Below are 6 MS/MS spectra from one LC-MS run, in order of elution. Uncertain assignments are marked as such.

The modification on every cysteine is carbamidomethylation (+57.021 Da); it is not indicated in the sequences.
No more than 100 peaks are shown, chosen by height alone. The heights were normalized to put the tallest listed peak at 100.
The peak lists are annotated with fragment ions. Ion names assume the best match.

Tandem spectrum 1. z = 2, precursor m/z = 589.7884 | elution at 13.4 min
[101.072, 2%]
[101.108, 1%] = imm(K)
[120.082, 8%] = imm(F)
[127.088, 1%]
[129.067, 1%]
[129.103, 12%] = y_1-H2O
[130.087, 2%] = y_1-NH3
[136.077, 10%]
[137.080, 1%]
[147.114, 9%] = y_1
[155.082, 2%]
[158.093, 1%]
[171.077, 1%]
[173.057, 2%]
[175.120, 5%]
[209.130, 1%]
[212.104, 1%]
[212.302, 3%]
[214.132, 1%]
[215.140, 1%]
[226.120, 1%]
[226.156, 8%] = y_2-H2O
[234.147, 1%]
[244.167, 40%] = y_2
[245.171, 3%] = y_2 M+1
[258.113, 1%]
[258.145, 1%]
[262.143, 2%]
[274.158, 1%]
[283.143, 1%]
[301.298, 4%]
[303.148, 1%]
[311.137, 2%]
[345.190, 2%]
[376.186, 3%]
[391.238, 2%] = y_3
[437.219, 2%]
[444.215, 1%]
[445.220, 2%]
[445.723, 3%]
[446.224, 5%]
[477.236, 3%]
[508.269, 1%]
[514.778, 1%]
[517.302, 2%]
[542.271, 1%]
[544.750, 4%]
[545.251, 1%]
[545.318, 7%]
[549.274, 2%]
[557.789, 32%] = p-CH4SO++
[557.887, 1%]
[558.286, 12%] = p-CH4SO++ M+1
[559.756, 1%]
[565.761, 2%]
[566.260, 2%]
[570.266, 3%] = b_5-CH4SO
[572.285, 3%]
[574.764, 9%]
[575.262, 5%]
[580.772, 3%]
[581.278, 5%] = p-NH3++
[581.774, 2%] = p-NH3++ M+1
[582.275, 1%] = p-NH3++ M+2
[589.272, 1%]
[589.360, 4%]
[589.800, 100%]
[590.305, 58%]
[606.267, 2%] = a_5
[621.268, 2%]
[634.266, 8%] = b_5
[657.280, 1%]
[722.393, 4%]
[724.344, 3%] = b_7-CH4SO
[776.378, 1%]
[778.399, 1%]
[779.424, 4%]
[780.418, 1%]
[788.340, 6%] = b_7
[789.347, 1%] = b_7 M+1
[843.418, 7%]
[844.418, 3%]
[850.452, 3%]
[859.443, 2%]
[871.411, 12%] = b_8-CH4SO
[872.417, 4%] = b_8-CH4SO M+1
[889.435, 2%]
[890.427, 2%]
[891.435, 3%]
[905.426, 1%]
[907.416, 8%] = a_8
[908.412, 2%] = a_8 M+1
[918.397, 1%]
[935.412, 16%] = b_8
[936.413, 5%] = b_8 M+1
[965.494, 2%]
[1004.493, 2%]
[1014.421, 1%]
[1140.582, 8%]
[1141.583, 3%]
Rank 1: RNSM(ox)EPGFPK
Est. probability: 90%
Could also be: none close
Elemental formula: C50H79N15O16S

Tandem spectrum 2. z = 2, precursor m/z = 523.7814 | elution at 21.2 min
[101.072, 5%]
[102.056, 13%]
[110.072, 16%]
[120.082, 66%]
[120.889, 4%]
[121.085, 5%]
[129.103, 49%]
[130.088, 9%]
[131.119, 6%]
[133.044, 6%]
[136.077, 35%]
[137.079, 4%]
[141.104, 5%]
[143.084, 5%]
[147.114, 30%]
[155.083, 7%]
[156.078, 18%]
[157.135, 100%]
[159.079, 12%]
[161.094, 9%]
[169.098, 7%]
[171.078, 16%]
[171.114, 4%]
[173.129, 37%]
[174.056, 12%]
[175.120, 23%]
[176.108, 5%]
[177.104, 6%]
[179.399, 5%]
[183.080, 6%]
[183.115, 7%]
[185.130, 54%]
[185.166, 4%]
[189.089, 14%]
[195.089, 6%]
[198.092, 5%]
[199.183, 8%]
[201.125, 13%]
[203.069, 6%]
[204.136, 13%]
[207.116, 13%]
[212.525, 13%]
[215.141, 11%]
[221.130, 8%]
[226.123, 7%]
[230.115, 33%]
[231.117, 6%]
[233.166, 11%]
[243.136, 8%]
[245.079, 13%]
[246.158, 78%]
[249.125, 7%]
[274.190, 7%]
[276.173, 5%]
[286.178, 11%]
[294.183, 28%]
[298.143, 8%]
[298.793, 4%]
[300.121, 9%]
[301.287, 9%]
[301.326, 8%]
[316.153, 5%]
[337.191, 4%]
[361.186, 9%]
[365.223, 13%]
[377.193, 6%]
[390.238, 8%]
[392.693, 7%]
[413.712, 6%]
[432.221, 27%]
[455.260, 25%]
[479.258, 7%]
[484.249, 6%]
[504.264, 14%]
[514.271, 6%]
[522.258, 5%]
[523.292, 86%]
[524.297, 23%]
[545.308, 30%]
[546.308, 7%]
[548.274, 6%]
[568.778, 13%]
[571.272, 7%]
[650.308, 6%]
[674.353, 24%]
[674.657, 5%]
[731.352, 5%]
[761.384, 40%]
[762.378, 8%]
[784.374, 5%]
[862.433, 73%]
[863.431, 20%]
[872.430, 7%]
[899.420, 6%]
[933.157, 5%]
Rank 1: no reliable match

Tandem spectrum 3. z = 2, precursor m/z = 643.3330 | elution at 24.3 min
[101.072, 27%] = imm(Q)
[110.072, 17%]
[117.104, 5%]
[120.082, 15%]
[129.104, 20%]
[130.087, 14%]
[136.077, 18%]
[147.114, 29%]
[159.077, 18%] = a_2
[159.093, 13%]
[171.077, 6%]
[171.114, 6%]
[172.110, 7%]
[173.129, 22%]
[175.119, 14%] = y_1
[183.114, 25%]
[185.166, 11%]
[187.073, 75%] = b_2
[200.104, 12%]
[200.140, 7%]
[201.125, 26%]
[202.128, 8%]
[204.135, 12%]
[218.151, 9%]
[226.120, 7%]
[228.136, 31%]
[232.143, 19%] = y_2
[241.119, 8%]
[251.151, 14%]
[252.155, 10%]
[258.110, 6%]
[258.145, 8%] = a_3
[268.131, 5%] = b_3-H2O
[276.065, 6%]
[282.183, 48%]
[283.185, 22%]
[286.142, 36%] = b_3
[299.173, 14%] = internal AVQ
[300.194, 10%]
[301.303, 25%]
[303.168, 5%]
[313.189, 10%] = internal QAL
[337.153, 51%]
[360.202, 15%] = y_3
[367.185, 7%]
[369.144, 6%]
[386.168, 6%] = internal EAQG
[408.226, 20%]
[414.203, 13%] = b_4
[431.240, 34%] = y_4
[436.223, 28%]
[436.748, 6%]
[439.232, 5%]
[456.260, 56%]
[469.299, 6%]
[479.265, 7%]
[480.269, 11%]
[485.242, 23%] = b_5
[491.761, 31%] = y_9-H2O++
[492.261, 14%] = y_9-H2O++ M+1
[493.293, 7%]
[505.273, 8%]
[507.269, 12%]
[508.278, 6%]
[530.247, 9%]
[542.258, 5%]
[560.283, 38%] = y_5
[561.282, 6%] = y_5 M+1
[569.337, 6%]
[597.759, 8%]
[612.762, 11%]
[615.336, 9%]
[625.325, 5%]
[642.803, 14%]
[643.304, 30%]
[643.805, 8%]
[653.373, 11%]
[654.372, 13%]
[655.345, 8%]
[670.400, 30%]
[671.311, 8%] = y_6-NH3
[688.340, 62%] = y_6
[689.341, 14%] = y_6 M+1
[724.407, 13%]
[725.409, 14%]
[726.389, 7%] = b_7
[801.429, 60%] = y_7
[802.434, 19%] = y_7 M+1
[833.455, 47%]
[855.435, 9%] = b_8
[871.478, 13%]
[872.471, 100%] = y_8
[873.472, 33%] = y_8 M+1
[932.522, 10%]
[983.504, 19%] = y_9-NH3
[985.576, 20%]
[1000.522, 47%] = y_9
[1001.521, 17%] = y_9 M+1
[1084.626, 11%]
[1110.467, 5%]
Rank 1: DAVQALQEAQGR
Est. probability: 99%
Could also be: none close
Elemental formula: C52H88N18O20

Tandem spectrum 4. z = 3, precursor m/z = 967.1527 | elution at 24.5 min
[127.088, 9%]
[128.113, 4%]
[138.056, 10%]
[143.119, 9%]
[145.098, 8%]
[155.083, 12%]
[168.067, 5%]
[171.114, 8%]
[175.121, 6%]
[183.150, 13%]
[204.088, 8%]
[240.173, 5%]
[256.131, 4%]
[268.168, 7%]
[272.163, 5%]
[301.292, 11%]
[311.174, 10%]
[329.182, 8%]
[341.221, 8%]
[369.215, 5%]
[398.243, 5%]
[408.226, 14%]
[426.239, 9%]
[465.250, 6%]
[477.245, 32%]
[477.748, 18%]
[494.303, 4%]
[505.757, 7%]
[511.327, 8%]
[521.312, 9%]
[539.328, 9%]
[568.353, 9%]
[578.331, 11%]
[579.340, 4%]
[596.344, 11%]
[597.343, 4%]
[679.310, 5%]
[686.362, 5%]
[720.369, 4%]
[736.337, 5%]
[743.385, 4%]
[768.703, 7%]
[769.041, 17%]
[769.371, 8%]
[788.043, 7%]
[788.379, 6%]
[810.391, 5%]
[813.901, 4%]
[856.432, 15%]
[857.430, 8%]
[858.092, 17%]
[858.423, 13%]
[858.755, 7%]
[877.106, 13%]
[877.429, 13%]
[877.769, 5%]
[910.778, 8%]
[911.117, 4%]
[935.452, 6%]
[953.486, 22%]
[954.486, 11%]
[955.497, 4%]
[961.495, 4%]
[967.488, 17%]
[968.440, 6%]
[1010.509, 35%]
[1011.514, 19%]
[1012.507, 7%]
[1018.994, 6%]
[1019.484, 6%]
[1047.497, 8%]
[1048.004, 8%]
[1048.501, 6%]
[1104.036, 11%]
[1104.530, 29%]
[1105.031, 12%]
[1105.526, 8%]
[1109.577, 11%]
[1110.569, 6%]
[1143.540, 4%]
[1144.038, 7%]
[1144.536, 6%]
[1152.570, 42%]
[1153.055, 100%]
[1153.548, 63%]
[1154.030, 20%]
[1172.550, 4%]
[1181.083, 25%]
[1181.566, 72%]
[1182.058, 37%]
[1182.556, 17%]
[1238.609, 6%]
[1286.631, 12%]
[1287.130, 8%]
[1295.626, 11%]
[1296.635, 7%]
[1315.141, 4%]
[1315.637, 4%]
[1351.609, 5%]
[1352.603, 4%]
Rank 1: none found

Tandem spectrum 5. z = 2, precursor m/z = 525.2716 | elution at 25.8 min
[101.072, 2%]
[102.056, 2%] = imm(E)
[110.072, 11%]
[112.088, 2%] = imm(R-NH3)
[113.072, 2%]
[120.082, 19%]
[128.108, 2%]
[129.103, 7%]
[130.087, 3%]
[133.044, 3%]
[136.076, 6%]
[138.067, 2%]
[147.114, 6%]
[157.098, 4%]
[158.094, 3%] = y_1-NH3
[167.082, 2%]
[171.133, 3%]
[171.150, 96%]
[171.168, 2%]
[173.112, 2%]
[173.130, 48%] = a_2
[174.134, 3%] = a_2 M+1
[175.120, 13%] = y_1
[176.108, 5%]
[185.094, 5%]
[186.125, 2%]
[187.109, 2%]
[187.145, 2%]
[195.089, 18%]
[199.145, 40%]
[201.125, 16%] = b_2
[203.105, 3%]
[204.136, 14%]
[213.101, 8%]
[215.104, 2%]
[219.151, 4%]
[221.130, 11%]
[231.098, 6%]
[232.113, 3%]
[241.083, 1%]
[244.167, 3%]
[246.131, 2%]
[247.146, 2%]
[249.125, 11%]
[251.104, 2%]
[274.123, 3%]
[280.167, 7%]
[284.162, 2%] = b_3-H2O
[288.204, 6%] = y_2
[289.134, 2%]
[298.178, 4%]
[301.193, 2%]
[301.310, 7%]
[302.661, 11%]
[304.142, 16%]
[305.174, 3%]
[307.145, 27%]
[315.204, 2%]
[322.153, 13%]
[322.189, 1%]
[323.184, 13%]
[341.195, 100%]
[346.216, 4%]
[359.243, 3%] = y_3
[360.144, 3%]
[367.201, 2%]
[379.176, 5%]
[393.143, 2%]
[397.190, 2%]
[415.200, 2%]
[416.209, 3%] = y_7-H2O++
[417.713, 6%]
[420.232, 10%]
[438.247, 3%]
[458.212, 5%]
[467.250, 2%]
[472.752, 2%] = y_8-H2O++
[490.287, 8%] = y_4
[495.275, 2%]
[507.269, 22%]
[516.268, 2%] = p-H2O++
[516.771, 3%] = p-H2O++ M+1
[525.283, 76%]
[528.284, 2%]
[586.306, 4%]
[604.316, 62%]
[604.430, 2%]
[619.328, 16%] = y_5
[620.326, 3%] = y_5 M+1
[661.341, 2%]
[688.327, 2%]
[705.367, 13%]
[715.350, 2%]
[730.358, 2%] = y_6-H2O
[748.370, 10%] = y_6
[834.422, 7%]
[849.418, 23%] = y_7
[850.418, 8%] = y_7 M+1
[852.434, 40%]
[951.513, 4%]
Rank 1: SLTEEMALR
Est. probability: 99%
Could also be: none close
Elemental formula: C43H76N12O16S
Probable co-eluting peptide: VVFTPSICK (2+), giving y_1 147.114, b_2 199.145, y_2 307.145, b_3 346.216, y_3 420.232, y_5 604.316, y_6 705.367, y_7 852.434

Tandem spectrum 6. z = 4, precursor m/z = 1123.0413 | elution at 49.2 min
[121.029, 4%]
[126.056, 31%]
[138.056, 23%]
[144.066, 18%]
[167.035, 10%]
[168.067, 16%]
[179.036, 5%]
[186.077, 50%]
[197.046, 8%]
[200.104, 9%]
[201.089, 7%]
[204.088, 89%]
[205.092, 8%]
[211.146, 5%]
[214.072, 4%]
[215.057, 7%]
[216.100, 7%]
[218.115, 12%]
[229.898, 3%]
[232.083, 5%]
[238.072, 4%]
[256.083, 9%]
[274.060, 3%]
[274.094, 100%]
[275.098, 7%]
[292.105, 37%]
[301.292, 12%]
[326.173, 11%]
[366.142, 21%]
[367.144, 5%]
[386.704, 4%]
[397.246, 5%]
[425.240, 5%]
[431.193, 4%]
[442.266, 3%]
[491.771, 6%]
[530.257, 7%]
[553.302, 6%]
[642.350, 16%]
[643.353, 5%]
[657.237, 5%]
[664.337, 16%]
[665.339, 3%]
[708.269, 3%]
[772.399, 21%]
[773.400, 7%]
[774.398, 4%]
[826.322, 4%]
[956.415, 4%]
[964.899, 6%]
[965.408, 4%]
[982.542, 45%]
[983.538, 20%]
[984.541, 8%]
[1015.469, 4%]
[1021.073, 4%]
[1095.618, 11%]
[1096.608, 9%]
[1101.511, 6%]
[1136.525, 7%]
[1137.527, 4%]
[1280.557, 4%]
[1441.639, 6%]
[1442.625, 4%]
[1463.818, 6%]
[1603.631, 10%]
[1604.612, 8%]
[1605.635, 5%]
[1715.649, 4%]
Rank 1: unidentified

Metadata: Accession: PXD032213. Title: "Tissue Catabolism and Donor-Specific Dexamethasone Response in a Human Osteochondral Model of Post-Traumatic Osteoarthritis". The material is from Homo sapiens. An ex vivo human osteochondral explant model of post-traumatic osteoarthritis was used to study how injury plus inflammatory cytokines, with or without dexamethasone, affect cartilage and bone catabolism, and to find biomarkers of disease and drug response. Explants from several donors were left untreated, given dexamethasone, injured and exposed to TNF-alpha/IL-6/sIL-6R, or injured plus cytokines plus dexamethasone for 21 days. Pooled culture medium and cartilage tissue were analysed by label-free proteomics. Conditions of this sample: material: explant culture medium; clinical group: normal (Collins grade 0-1); treatment: mechanical injury + TNF-alpha/IL-6/sIL-6R; dose: 60% strain impact; 25 ng/mL TNF-alpha + 50 ng/mL IL-6 + 250 ng/mL sIL-6R; time: pooled medium days 3-21; medium: low-glucose phenol red-free DMEM. The sample was digested using trypsin. Data were collected with HCD fragmentation on Q Exactive HF-X.